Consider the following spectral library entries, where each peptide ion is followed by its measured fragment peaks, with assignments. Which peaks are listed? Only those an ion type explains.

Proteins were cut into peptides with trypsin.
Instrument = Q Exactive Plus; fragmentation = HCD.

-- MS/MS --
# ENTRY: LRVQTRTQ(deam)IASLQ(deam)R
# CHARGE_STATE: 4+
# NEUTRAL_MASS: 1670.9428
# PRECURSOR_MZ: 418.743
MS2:
m/z: 158.091 Int.: 4 y1-NH3;
m/z: 159.074 Int.: 2 AS internal;
m/z: 173.127 Int.: 25 SL-CO internal;
m/z: 175.118 Int.: 26 y1;
m/z: 183.111 Int.: 2 SL-H2O internal;
m/z: 201.122 Int.: 10 SL internal;
m/z: 244.128 Int.: 2 y4-NH3++;
m/z: 253.164 Int.: 5 b2-NH3;
m/z: 270.190 Int.: 3 b2;
m/z: 286.150 Int.: 4 y2-H2O;
m/z: 287.133 Int.: 4 y2-NH3;
m/z: 304.159 Int.: 20 y2;
m/z: 377.735 Int.: 4 b6++;
m/z: 428.258 Int.: 5 b7++;
m/z: 483.775 Int.: 2 b8-H2O++;
m/z: 484.274 Int.: 3 b8-H2O++ iso1;
m/z: 486.264 Int.: 3 y4-H2O;
m/z: 492.780 Int.: 100 b8++;
m/z: 504.274 Int.: 41 y4;
m/z: 520.293 Int.: 2 y13+++;
m/z: 549.321 Int.: 22 b9++;
m/z: 557.301 Int.: 5 y5-H2O;
m/z: 575.312 Int.: 9 y5;
m/z: 584.841 Int.: 9 b10++;
m/z: 619.354 Int.: 5 b11-H2O++;
m/z: 628.356 Int.: 4 b11++;
m/z: 967.532 Int.: 2 b8-NH3
How sure: 95%